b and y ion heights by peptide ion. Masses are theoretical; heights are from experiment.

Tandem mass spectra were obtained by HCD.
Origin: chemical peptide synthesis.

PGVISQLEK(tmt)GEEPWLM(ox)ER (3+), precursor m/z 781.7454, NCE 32
mass=1496.82, height=2 (b12)
mass=1162.52, height=15 (y9)
mass=1123.59, height=18 (y17++)
mass=1105.50, height=3 (y8)
mass=1095.08, height=11 (y16++)
mass=1045.54, height=42 (y15++)
mass=989.00, height=86 (y14++)
mass=976.46, height=10 (y7)
mass=945.49, height=21 (y13++)
mass=890.48, height=1 (b14++)
mass=881.46, height=29 (y12++)
mass=847.41, height=26 (y6)
mass=824.91, height=27 (y11++)
mass=824.45, height=4 (b8)
mass=797.44, height=1 (b13++)
mass=760.39, height=34 (y10++)
mass=748.91, height=11 (b12++)
mass=695.41, height=4 (b7)
mass=684.39, height=6 (b11++)
mass=619.87, height=3 (b10++)
mass=591.36, height=14 (b9++)
mass=582.32, height=8 (b6)
mass=454.27, height=6 (b5)
mass=451.20, height=3 (y3)
mass=424.21, height=5 (y6++)
mass=367.23, height=21 (b4)
mass=304.16, height=4 (y2)
mass=254.15, height=100 (b3)
mass=175.12, height=11 (y1)
mass=155.08, height=72 (b2)

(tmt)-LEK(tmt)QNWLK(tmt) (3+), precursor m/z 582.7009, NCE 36
mass=917.54, height=25 (y5)
mass=789.48, height=30 (y4)
mass=702.42, height=45 (y7++)
mass=685.91, height=45 (b7++)
mass=675.44, height=35 (y3)
mass=637.90, height=36 (y6++)
mass=629.37, height=68 (b6++)
mass=536.33, height=72 (b5++)
mass=489.36, height=64 (y2)
mass=479.31, height=29 (b4++)
mass=472.30, height=20 (b2)
mass=415.28, height=22 (b3++)
mass=376.28, height=100 (y1)
mass=343.25, height=33 (b1)

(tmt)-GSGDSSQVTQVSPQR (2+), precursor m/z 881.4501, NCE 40
mass=1475.71, height=8 (y14)
mass=1388.68, height=7 (y13)
mass=1362.67, height=6 (b12)
mass=1331.66, height=4 (y12)
mass=1216.63, height=57 (y11)
mass=1176.57, height=24 (b10)
mass=1129.60, height=11 (y10)
mass=1048.51, height=22 (b9)
mass=1042.56, height=10 (y9)
mass=947.46, height=37 (b8)
mass=914.51, height=13 (y8)
mass=848.39, height=90 (b7)
mass=815.44, height=21 (y7)
mass=738.36, height=3 (y14++)
mass=720.34, height=31 (b6)
mass=714.39, height=12 (y6)
mass=633.30, height=25 (b5)
mass=586.33, height=14 (y5)
mass=546.27, height=100 (b4)
mass=487.26, height=31 (y4)
mass=431.25, height=10 (b3)
mass=400.23, height=35 (y3)
mass=374.22, height=15 (b2)
mass=303.18, height=3 (y2)
mass=287.19, height=22 (b1)
mass=175.12, height=54 (y1)

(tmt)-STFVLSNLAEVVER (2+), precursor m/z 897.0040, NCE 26
mass=1618.89, height=43 (b13)
mass=1489.85, height=17 (b12)
mass=1476.81, height=37 (y13)
mass=1390.78, height=17 (b11)
mass=1375.76, height=31 (y12)
mass=1291.71, height=46 (b10)
mass=1228.69, height=45 (y11)
mass=1162.67, height=21 (b9)
mass=1129.62, height=87 (y10)
mass=1091.63, height=20 (b8)
mass=1016.54, height=65 (y9)
mass=978.55, height=18 (b7)
mass=929.51, height=31 (y8)
mass=777.47, height=63 (b5)
mass=702.38, height=29 (y6)
mass=664.39, height=100 (b4)
mass=631.34, height=8 (y5)
mass=565.32, height=51 (b3)
mass=502.30, height=54 (y4)
mass=418.25, height=35 (b2)
mass=403.23, height=13 (y3)
mass=317.20, height=33 (b1)
mass=304.16, height=8 (y2)
mass=175.12, height=74 (y1)

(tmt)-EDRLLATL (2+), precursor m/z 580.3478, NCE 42
mass=927.55, height=15 (b6)
mass=856.51, height=19 (b5)
mass=801.48, height=74 (y7)
mass=686.46, height=93 (y6)
mass=630.34, height=15 (b3)
mass=514.80, height=37 (b7++)
mass=474.24, height=100 (b2)
mass=464.28, height=67 (b6++)
mass=428.76, height=70 (b5++)
mass=372.22, height=56 (b4++)
mass=359.21, height=67 (b1)
mass=233.15, height=96 (y2)
mass=132.10, height=85 (y1)

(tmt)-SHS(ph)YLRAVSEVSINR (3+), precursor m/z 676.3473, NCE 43
mass=974.53, height=23 (y9)
mass=903.49, height=15 (y8)
mass=804.42, height=34 (y7)
mass=717.39, height=10 (y6)
mass=703.89, height=7 (y12++)
mass=588.35, height=33 (y5)
mass=565.82, height=5 (y10++)
mass=489.28, height=19 (y4)
mass=454.26, height=14 (b2)
mass=402.25, height=7 (y3)
mass=317.20, height=30 (b1)
mass=289.16, height=11 (y2)
mass=227.63, height=4 (b2++)
mass=175.12, height=100 (y1)

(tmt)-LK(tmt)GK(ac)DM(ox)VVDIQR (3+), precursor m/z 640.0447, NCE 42
mass=1042.67, height=3 (b5)
mass=751.94, height=3 (b9++)
mass=729.43, height=9 (y6)
mass=644.89, height=2 (b7++)
mass=630.36, height=9 (y5)
mass=595.35, height=9 (b6++)
mass=531.29, height=9 (y4)
mass=521.84, height=100 (b5++)
mass=464.32, height=15 (b4++)
mass=416.26, height=99 (y3)
mass=379.27, height=4 (b3++)
mass=350.76, height=8 (b2++)
mass=343.25, height=14 (b1)
mass=303.18, height=9 (y2)
mass=175.12, height=58 (y1)